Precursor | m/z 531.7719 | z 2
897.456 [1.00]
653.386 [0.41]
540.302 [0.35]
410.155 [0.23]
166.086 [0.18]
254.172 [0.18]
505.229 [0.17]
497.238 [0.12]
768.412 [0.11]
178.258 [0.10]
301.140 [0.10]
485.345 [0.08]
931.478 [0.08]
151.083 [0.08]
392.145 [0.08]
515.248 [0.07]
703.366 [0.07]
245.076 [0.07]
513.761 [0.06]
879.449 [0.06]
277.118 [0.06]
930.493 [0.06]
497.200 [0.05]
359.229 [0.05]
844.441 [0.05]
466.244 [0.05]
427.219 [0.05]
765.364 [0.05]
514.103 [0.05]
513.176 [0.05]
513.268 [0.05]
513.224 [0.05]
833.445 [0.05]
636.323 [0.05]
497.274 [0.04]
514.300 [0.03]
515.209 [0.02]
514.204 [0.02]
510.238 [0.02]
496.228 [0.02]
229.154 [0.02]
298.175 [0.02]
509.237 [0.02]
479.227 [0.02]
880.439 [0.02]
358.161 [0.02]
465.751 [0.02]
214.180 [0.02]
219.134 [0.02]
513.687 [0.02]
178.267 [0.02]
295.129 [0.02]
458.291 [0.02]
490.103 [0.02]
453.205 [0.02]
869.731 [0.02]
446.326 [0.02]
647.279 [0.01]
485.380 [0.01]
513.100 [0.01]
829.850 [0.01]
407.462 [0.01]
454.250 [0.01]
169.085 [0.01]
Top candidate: SPIEIIDEF, 0.99
Modified residues: none
Monoisotopic mass: 1061.5281 Da
Error: +1.1 ppm
Explained intensity: 60%
Backbone bonds with an ion: 6 of 8
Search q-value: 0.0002
From protein: Reticulon-4 (RTN4, Q9NQC3)
Stretches of unproven order: S1-I3
What each peak is: b8 (897.456) | b6 (653.386) | b5 (540.302) | y3 (410.155) | y1 (166.086) | y4-H2O (505.229) | b7 (768.412) | y3-H2O (392.145) | internal DE (245.076) | b8-H2O (879.449) | y2-H2O (277.118) | b4 (427.219) | y6 (765.364) | y5 (636.323) | b3 (298.175) | internal IDE (358.161) | y2 (295.129)

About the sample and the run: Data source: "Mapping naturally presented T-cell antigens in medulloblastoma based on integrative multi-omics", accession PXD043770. The sample material stems from Homo sapiens. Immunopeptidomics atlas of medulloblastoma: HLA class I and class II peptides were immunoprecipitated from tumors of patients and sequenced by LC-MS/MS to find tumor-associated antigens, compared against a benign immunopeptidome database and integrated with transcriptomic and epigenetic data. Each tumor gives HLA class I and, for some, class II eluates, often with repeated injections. Recorded for this sample: material: brain tumor tissue; clinical group: medulloblastoma; extract: HLA class I immunoprecipitation (W6/32). The workflow contained no protease digestion step. The spectra come from Orbitrap Fusion Lumos, and fragmentation was by CID.